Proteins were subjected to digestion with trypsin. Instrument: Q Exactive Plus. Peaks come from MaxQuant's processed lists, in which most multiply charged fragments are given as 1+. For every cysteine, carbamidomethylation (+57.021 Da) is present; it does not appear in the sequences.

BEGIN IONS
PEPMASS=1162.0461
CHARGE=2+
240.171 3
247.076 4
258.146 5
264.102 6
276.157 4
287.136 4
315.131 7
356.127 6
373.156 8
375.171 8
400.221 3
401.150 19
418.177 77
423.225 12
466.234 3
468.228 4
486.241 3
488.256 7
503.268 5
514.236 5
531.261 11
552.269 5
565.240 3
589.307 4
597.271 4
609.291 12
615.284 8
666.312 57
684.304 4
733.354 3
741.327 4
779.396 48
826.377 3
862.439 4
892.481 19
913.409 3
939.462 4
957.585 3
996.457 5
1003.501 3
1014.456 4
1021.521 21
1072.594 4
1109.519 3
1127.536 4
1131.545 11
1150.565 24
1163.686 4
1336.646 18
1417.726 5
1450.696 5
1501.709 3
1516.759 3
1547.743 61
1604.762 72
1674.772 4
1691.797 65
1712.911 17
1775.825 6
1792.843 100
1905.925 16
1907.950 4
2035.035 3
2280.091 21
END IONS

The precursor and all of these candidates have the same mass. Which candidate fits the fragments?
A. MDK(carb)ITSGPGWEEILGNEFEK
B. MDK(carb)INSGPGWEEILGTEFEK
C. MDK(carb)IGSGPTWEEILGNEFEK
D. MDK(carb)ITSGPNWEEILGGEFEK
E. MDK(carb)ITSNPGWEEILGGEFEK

D, i.e. MDK(carb)ITSGPNWEEILGGEFEK.

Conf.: 90%
Matched peaks: 1792.843 is y16, 418.177 is b3, 1604.762 is y14, 1691.797 is y15, 1547.743 is y13, 666.312 is y6, 779.396 is y7, 1150.565 is y10, 1021.521 is y9, 401.150 is b3-NH3, 892.481 is y8, 1336.646 is y11, 1905.925 is y17, 423.225 is y3, 609.291 is y5, 531.261 is b4, 615.284 is b5-NH3, 1775.825 is y16-NH3, 1450.696 is y12, 258.146 is y2-H2O, 503.268 is a4, 514.236 is b4-NH3, 552.269 is y4, 1674.772 is y15-NH3, 247.076 is b2, 276.157 is y2, 287.136 is int DK(carb), 400.221 is int DK(carb)I